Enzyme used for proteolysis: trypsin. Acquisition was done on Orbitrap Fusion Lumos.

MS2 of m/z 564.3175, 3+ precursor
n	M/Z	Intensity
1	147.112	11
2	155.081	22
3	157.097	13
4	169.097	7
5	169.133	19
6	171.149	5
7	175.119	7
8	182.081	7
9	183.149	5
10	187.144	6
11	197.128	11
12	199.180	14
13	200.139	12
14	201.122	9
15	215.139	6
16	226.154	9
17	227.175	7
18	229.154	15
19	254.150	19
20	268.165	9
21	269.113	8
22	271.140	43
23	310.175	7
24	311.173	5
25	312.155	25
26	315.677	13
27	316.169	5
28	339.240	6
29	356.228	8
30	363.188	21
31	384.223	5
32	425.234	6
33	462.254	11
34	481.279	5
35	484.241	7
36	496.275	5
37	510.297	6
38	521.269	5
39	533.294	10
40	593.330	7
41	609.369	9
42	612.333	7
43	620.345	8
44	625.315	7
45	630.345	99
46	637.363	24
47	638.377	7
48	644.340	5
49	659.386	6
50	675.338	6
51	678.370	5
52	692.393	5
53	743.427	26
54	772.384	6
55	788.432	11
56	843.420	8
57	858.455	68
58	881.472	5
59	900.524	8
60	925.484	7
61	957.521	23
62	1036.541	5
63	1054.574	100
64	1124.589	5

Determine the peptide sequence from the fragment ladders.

Precursor m/z 564.3175, charge 3+, neutral mass 1689.931 Da.

We read the y series from the C-terminus, starting from water plus a proton (19.018):
y1 147.112: +128.094 = K
y3 363.188: +216.076 = possibly D + T, or E + S
y4 462.254: +99.066 = V
y5 533.294: +71.040 = A
y6 630.345: +97.051 = P
y7 743.427: +113.082 = L/I
y8 858.455: +115.028 = D
y9 957.521: +99.066 = V
y10 1054.574: +97.053 = P
From the last y ion up to MH+: 636.36 = an unresolved gap

From a start of one proton (1.007), the b ions read from the N-terminal end:
b 157.097: +156.090 = possibly R, or G + V
b 271.140: +114.043 = N
b 384.223: +113.083 = L/I
b 481.279: +97.056 = P
b 637.363: +156.084 = possibly R, or G + V

Putting the steps together: {156.090}NLP{156.084}PVDLPAV{216.076}K. This is not a full sequence. Mass does not tell L from I, so L stands for either.

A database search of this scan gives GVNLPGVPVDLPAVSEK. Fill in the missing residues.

GV accounts for the 156.090 gap (calc. 156.090).
GV accounts for the 156.084 gap (calc. 156.090).
SE accounts for the 216.076 gap (calc. 216.075).
Calculated mass 1689.930 Da; observed 1689.931 Da.

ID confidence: 99%
Explained peaks: 147.112 = y1+, 155.081 = internal PG, 157.097 = b2+, 169.097 = internal PA, 169.133 = internal VP-CO, 197.128 = internal VP, 254.150 = internal PGV, 268.165 = internal LPG, 271.140 = b3+, 312.155 = internal PVD, 315.677 = y6++, 356.228 = a4+, 363.188 = y3+, 384.223 = b4+, 462.254 = y4+, 481.279 = b5+, 484.241 = internal PAVSE, 521.269 = b6-NH3+, 533.294 = y5+, 593.330 = internal PVDLPA, 609.369 = a7+, 612.333 = y6-H2O+, 620.345 = b7-NH3+, 630.345 = y6+, 637.363 = b7+, 743.427 = y7+, 858.455 = y8+, 957.521 = y9+, 1054.574 = y10+